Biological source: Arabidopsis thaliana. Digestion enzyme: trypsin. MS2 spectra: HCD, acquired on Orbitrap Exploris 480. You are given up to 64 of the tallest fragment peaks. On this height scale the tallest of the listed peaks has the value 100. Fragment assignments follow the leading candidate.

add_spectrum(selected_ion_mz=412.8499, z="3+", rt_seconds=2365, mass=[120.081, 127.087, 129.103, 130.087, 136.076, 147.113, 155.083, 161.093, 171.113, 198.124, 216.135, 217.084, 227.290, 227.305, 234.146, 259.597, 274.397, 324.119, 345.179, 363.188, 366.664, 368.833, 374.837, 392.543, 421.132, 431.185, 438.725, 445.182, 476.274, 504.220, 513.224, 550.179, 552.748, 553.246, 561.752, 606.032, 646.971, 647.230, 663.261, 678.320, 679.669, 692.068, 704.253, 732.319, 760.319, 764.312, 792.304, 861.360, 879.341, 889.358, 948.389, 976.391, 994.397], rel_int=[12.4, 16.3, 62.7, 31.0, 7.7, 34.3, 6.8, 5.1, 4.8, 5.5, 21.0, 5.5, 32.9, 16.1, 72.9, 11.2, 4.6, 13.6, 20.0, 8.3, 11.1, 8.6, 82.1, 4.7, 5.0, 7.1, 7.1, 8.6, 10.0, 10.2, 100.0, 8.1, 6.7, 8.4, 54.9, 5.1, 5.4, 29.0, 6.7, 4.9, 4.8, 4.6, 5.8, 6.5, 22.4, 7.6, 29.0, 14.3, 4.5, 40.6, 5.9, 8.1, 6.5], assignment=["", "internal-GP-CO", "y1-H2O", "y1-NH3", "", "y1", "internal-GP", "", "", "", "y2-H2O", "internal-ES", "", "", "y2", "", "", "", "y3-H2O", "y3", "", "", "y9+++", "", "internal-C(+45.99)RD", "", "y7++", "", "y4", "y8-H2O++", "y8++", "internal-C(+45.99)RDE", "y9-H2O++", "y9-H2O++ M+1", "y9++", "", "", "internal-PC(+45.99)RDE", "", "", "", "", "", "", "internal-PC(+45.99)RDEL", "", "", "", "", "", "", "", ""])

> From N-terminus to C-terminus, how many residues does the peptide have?
Length: 11 residues.

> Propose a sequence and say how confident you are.
- GGPC(+45.99)RDELESK, probability 99%